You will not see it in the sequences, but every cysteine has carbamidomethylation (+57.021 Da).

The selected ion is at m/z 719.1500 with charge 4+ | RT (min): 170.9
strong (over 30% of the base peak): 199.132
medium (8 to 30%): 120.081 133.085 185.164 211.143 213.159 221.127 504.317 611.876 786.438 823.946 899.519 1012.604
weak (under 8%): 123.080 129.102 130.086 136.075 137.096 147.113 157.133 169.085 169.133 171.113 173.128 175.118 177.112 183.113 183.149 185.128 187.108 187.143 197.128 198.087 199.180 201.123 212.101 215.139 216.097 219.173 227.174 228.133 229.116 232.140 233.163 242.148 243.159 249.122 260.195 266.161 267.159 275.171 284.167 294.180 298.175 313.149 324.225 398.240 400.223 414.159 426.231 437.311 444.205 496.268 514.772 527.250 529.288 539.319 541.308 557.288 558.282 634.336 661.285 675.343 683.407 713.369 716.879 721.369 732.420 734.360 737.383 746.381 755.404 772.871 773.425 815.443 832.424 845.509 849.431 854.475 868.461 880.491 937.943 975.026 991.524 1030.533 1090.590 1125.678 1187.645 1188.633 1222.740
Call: IVLATNIAETSITINDIVHVVDSGLHK picked at isotope +1
Probability: 85%
Competing matches: none
Molecular formula: C127H214N34O41
Monoisotopic mass: 2871.5706 Da
Bond coverage: 13 of 26
Species: Homo sapiens
Precursor neutral mass: 2872.571 Da (M+1 peak)
Peak labels:
mz,ion
129.10,y1-H2O
130.09,y1-NH3
147.11,y1
185.16,a2
199.13,y3²⁺
213.16,b2
266.16,y2-H2O
284.17,y2
444.21,internal TIND
496.27,y9²⁺
541.31,y5
716.88,y13²⁺
737.38,y7-H2O
755.40,y7
773.43,y14²⁺
815.44,y15-NH3²⁺
823.95,y15²⁺
854.48,y8
880.49,y16²⁺
991.52,y9
1030.53,y19-NH3²⁺
1090.59,y10

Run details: The sample was taken from Homo sapiens. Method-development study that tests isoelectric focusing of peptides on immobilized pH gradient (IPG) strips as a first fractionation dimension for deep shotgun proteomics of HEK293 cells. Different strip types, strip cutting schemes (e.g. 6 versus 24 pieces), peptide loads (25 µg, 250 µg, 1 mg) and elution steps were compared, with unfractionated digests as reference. Sample conditions: run type: fraction series; strain: HEK293; material: cells; dose: 1 mg peptide; fraction: 03. Digestion enzyme: trypsin. Ions fragmented via HCD.